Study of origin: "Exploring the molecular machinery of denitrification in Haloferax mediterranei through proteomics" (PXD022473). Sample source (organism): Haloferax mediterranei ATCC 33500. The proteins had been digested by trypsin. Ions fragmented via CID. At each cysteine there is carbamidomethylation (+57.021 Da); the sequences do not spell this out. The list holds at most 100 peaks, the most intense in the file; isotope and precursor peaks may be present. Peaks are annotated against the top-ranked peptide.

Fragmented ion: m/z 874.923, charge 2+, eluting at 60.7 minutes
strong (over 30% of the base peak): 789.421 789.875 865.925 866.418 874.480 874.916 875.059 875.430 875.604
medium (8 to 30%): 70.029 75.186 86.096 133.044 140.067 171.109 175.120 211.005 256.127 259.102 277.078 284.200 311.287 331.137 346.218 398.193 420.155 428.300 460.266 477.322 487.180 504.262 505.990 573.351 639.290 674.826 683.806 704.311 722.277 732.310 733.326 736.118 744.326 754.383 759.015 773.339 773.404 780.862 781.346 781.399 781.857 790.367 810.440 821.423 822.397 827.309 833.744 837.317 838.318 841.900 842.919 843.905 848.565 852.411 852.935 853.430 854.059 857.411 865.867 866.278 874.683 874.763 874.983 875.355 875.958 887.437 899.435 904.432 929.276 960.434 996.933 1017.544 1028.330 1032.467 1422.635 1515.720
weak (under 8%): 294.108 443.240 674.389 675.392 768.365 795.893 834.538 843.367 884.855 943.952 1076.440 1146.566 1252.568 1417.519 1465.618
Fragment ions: 86.096 immonium L/I, 175.120 y1, 284.200 b3, 346.218 y2, 443.240 y3-NH3, 460.266 y3, 573.351 y4, 674.389 y5, 732.310 b7, 733.326 y12^2, 780.862 y13-H2O^2, 781.346 y13-NH3^2, 789.421 y6, 789.875 y13^2, 865.925 precursor-H2O^2, 887.437 y7-NH3, 904.432 y7, 960.434 b9, 1017.544 y8, 1146.566 y9
Best hit: AVLGDM[+15.9949]ELDDTLNK[+43.0058]R, 0.90
Chemical formula: C71H121N21O28S; Calculated monoisotopic mass: 1747.8411 Da; Cleavages seen: 11 of 14; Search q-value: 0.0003; Source protein: Phosphoesterase (hflC, I3R2N0); Residues: 130-144; Neutral mass: 1747.831 Da